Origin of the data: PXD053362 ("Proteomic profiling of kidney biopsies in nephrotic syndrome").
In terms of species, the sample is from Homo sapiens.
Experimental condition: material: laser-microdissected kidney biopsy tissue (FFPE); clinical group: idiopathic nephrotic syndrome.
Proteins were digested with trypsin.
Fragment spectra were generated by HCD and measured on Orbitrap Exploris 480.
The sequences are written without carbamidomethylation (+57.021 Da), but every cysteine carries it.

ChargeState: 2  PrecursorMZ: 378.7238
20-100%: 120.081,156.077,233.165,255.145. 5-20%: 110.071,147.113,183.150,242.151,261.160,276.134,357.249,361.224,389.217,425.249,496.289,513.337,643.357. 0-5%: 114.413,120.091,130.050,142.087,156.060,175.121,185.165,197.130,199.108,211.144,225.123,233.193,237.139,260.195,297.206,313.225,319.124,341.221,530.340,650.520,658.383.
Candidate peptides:
* LFAGLVH: confident, 99%
Theoretical neutral mass: 755.4330 Da
Mass error: +0.0 ppm
Backbone bonds with an ion: 6 of 6
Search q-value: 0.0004
Protein match: Lambda-crystallin homolog (CRYL1, Q9Y2S2)
Organism: Homo sapiens
Precursor neutral mass: 755.433 Da
Fragment ions:
ion	m/z
imm H	110.071
imm F	120.081
y1	156.077
a2	233.165
internal AGL	242.151
y2	255.145
b2	261.160
internal FAG	276.134
internal AGLV	341.221
a4	361.224
b4	389.217
y4	425.249
y5	496.289
y6	643.357